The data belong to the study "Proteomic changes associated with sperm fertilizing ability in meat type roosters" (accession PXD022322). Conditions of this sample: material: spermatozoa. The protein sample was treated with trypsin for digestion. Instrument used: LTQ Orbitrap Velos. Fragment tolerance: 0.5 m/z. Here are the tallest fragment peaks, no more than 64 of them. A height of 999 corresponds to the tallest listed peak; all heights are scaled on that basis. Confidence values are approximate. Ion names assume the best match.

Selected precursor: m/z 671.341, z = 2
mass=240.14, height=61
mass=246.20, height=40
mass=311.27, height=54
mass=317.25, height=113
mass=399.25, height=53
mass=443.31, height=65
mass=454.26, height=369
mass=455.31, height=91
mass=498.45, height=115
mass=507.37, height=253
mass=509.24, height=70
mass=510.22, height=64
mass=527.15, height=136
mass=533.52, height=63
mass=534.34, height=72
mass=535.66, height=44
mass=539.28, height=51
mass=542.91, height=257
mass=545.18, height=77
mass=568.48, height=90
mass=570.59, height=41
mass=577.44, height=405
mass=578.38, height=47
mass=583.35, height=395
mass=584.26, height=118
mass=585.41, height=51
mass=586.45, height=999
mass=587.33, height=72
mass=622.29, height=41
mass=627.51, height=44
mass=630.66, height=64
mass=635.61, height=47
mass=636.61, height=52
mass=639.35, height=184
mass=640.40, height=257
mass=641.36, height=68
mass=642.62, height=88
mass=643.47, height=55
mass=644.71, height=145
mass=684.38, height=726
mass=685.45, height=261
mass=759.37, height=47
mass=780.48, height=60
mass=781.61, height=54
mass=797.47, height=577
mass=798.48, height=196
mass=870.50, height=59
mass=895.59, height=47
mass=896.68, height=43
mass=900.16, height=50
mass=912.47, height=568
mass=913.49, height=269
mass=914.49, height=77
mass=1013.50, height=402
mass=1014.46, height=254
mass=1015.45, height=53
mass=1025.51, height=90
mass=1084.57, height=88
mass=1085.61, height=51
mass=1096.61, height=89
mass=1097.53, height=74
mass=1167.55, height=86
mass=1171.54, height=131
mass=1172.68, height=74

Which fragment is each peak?
ion	m/z
y(2)	246.20
y(3)	317.25
y(4)	454.26
y(5)	583.35
y(6)	684.38
y(7)	797.47
y(7)(2+)	399.25
y(8)	912.47
y(9)	1013.50
y(9)(2+)	507.37
y(10)	1084.57
y(10)(2+)	542.91
y(11)	1171.54
y(11)(2+)	586.45
b(6)	545.18
b(8)	759.37
b(10)	1025.51
b(11)	1096.61
b(12)	1167.55
y(7)-NH3	780.48
y(9)-H2O(2+)	498.45
y(11)-H2O(2+)	577.44
b(3)-H2O	240.14
b(4)-H2O	311.27
b(7)-H2O	640.40
b(9)-H2O	870.50
y(4) M+1	455.31
y(5) M+1	584.26
b(7)-H2O M+1	641.36
y(6) M+1	685.45
y(7) M+1	798.48
y(8) M+1	913.49
y(9) M+1	1014.46
y(10) M+1	1085.61
b(11) M+1	1097.53
y(11) M+1	1172.68

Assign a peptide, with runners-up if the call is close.
GLSATDLTEHAAR
Assignment confidence: 99%

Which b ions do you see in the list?
b6, b8, b10, b11 and b12.

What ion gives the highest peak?
The peak at m/z 586.45 is y(11)(2+): the last 11 residues (SATDLTEHAAR), charge 2+.

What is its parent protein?
Acetyl-CoA acyltransferase 2 (ACAA2, A0A8V0Y9E4), residues 52 to 64; it is shared, with other genes numbering 1.

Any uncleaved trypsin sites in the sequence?
No missed sites.